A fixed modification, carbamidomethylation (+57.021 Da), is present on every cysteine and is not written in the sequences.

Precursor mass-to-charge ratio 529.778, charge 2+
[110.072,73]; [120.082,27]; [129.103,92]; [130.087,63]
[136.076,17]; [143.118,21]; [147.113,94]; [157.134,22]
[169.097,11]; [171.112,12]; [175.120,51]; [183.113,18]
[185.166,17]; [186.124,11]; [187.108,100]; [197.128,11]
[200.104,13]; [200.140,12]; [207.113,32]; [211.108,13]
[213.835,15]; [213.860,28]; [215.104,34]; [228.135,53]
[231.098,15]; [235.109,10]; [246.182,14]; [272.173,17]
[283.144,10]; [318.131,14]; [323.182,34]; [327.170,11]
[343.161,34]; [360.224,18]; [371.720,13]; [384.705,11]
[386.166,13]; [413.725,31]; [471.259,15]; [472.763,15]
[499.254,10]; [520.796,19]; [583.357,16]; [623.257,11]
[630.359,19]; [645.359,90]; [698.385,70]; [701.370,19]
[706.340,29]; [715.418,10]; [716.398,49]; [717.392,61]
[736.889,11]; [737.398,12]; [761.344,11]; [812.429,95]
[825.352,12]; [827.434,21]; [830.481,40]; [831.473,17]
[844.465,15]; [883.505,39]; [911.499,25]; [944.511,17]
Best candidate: DVQAPSSNIK - 90%
Explained intensity: 41%
Cleavages seen: 4 of 9
Protein match: NPC intracellular cholesterol transporter 1 isoform X1 (npc1, A0A2R8Q2J0)
Location: 161-170
Precursor neutral mass: 1057.541 Da
Order not shown by the fragments: D1-V2, P5-I9
Annotated peaks: 129.103 y1-18 | 130.087 y1-17 | 147.113 y1 | 187.108 a2 | 215.104 b2 | 323.182 y6^2 | 343.161 b3 | 386.166 int. PSSN | 413.725 y8-18^2 | 499.254 int. PSSNI | 645.359 y6 | 698.385 y7-18 | 716.398 y7 | 827.434 y8-17 | 844.465 y8

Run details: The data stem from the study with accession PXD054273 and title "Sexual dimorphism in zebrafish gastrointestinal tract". Sample origin: Danio rerio. The digestion used trypsin. Peptides were fragmented with HCD and the spectra were recorded on Q Exactive HF.